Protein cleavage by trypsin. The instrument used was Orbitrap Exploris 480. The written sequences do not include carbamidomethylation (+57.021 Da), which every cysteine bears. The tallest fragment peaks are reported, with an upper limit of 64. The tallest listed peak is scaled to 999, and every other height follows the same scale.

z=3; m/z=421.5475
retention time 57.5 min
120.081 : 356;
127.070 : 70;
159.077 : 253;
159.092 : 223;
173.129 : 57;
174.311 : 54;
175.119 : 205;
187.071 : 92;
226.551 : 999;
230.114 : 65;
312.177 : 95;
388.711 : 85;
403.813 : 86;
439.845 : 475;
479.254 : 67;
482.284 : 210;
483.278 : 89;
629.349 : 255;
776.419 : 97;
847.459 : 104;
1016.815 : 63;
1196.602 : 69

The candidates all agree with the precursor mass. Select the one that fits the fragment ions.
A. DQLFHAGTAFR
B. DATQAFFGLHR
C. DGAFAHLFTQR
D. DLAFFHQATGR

Option B: DATQAFFGLHR.

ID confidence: firm, 99%
What each peak is:
F immonium 120.081
a2 159.077
y1 175.119
b2 187.071
TQ internal 230.114
y2 312.177
y6²⁺ 388.711
y4 482.284
y5 629.349
y6 776.419
y7 847.459